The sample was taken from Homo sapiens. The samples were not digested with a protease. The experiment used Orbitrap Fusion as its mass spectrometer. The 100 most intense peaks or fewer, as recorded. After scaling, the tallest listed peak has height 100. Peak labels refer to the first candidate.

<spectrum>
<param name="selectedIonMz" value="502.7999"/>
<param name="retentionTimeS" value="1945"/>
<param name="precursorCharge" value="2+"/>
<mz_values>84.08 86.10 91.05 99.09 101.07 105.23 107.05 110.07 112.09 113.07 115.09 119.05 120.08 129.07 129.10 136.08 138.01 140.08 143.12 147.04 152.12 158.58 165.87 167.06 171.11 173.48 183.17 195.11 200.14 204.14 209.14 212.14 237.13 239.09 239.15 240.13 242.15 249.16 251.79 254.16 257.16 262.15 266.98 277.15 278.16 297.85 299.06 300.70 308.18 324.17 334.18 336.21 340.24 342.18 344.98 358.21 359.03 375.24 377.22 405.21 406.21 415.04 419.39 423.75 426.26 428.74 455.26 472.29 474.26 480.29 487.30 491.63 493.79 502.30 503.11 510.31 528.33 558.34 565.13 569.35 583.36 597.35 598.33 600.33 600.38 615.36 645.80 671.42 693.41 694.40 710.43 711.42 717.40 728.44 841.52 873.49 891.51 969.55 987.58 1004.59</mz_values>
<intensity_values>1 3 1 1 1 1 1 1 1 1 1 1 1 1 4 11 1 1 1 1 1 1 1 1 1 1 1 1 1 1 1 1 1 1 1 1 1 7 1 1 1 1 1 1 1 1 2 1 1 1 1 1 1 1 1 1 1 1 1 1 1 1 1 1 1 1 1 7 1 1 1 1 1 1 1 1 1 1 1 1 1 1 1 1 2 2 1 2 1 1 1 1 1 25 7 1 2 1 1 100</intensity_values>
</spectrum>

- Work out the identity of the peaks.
  y3 = 375.24 | y4 = 472.29 | y5 = 600.38 | y5++ = 300.70 | y6 = 671.42 | y6++ = 336.21 | y7 = 728.44 | y8 = 841.52 | b2 = 277.15 | b3 = 334.18 | b4 = 405.21 | b8 = 873.49 | y3-NH3 = 358.21 | y4-NH3 = 455.26 | y5-NH3 = 583.36 | y7-H2O = 710.43 | y7-NH3 = 711.42 | b8-NH3++ = 428.74 | a2 = 249.16 | a4 = 377.22 | precursor-H2O++ = 493.79 | precursor = 1004.59 | internal LGA = 242.15 | internal GAK = 257.16 | imm. K-NH3 = 84.08 | imm. L/I = 86.10 | imm. R-NH3 = 112.09 | imm. Y = 136.08 | b2 13C = 278.16 | b4 13C = 406.21

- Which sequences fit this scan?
  YLGAKPRSL (99%)

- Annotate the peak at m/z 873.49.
  The peak at m/z 873.49 belongs to b8, i.e. the first 8 residues (YLGAKPRS), charge 1+.

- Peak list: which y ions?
  y3, y4, y5, y6, y7 and y8.

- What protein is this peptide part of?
  RNA-binding protein 38 (RBM38, Q9H0Z9), residues 110 to 118.

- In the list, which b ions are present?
  b2, b3, b4 and b8.